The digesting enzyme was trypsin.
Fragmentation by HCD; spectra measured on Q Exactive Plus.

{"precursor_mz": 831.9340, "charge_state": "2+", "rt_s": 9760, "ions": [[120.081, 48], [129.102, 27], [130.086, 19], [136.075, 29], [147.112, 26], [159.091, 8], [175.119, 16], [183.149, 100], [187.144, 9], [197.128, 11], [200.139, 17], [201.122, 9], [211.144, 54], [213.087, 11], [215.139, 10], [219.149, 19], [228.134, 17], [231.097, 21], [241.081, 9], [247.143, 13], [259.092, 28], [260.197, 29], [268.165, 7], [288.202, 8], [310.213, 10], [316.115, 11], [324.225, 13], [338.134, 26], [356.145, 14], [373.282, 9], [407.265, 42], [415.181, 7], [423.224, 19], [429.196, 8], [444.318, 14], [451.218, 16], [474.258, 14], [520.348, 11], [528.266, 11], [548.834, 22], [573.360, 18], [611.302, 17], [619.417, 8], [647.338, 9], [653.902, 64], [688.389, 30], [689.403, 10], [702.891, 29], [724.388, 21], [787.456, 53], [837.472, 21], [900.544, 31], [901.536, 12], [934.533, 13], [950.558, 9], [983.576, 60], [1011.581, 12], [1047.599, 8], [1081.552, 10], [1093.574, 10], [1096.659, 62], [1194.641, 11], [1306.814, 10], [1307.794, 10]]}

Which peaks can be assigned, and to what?
mz,ion
147.112,y1 +K
260.197,y2 +I
373.282,y3 +I
444.318,y4 +A
573.360,y5 +E
688.389,y6 +D
787.456,y7 +V
900.544,y8 +L
1081.552,y9 +T[+79.9663]
1194.641,y10 +L
702.891,y12++ +PI
259.092,b2 +EE
356.145,b3 +P
129.102,y1-H2O
130.086,y1-NH3
983.576,y9-H3PO4
1096.659,y10-H3PO4
548.834,y10-H3PO4++
653.902,y12-H3PO4++
241.081,b2-H2O
338.134,b3-H2O
451.218,b4-H2O
231.097,a2
183.149,int. PI-CO
211.144,int. PI
316.115,int. DEA
324.225,int. PIL
415.181,int. VDEA
429.196,int. DEAI

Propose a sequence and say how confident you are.
EEPILT[+79.9663]LVDEAIIK (prob. 0.99)

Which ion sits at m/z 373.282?
Peak m/z 373.282 -> y3: the last 3 residues (IIK), charge 1+.

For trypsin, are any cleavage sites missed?
Missed cleavages: none.